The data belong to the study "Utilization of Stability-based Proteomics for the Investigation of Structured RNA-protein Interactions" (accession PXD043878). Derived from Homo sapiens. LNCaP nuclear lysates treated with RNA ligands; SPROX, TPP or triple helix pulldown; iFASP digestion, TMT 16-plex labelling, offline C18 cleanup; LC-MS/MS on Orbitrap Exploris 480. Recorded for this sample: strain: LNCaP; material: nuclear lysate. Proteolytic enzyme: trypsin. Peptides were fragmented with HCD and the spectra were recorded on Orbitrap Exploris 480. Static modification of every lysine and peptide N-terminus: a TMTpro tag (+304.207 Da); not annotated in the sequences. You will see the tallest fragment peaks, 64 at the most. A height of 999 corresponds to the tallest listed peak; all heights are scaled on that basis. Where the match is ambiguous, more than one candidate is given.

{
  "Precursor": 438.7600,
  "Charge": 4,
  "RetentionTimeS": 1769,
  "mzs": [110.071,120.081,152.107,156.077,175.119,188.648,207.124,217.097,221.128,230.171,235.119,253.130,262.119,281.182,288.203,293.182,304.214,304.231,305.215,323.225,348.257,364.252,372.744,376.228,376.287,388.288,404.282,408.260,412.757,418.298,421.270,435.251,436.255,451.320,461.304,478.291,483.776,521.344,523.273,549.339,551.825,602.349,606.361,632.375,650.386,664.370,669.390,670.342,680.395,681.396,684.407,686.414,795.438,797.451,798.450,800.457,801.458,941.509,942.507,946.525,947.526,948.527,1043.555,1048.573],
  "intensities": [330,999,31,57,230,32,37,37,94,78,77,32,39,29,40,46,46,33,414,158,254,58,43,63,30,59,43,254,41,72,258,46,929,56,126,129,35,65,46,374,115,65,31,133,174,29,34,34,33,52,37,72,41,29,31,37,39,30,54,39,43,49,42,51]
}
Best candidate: MLTFNPHKR
Estimated confidence: high
Molecular formula: C67[13C]14H132N18[15N]4O18S | Theoretical neutral mass: 1751.0162 Da | Intensity explained: 68% | Backbone bonds with an ion: 8 of 8 | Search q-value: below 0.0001 | Measured neutral mass: 1751.011 Da | Residues the ladder does not order: none
Labelled peaks: 110.071: immonium H; 120.081: immonium F; 175.119: y_1; 207.124: internal PH-CO; 235.119: internal PH; 262.119: internal FN; 281.182: y_4³⁺; 304.214: y_2²⁺; 305.215: whole tag; 372.744: y_3²⁺; 408.260: a_1; 412.757: y_4-NH3²⁺; 421.270: y_4²⁺; 436.255: b_1; 478.291: y_5²⁺; 521.344: a_2; 549.339: b_2; 551.825: y_6²⁺; 602.349: y_7²⁺; 632.375: b_3-H2O; 650.386: b_3; 797.451: b_4